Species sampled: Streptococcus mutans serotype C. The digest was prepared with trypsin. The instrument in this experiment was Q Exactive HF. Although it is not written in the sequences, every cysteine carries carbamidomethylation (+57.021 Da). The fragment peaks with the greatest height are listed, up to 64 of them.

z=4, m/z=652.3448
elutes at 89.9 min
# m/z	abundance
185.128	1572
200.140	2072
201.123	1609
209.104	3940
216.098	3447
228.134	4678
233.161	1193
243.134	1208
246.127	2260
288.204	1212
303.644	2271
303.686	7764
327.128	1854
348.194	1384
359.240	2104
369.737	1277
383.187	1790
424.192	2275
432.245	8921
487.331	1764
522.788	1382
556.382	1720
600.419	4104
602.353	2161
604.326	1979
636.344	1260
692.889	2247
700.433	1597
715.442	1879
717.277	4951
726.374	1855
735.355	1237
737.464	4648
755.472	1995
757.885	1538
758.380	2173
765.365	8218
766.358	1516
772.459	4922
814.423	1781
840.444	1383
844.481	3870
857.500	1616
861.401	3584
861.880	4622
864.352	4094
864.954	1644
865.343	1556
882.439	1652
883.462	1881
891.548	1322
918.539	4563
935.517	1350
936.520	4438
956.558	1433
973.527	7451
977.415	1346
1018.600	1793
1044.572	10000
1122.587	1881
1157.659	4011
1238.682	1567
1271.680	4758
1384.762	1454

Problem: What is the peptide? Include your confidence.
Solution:
1) AHSQINNIESQLNLAEEDIKAIR | almost certain

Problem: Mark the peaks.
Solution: b2 209.104, y2 288.204, y3 359.240, b7++ 383.187, b4 424.192, y4 487.331, y9++ 522.788, y5 600.419, y11++ 636.344, y12++ 692.889, y6 715.442, b7 765.365, y7 844.481, y15++ 864.954, y8 973.527, y9 1044.572, y10 1157.659, y11 1271.680, y12 1384.762